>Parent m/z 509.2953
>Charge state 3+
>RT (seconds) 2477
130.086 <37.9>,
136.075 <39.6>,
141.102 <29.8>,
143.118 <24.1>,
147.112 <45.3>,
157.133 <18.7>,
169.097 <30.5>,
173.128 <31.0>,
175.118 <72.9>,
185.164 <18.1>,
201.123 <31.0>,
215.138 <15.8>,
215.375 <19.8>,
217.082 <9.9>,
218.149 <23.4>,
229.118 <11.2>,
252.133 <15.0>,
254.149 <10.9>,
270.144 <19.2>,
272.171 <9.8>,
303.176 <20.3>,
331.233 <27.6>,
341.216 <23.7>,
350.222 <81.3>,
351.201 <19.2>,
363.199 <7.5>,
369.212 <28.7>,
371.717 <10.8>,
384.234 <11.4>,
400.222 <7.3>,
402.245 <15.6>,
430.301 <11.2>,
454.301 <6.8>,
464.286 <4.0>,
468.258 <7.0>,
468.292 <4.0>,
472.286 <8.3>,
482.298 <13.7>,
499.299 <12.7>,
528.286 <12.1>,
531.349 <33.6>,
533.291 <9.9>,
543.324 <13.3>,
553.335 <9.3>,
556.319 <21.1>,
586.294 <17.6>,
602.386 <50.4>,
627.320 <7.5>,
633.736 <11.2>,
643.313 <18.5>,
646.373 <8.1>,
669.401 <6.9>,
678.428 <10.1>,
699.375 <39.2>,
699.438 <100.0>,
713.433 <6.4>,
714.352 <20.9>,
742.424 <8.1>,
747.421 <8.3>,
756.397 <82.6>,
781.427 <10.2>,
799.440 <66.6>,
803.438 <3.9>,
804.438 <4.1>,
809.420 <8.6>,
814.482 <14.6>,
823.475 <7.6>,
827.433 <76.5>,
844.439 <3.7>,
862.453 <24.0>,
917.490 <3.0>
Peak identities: y7 (699.44), b7 (756.40), y7(2+) (350.22), b8 (827.43), a8 (799.44), y6 (602.39), y1 (147.11), b6 (699.38), y1-NH3 (130.09), y5 (531.35), y2-NH3 (201.12), AP internal (169.10), AP-CO internal (141.10), PATV internal (369.21), y3 (331.23), y7-H2O(2+) (341.22), y2 (218.15), PAT internal (270.14), PAT-H2O internal (252.13), PATVL internal (482.30), b3 (384.23), y4 (430.30), TD internal (217.08), PATVLA internal (553.34), b8-H2O (809.42)
Best candidate: INRVTDGAPATVLAK
Estimated probability: 99%
Mods: none; Molecular formula: C66H116N20O21; Calculated mass: 1524.8624 Da; Precursor neutral mass: 1524.864 Da; Stretches of unproven order: I1-R3, V4-D6

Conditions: Conditions of this sample: organism: Homo sapiens (ancient); material: dental calculus; extract: demineralized, SP3 protein extraction. Cleaved with trypsin. Measurements were performed with Q Exactive as the instrument.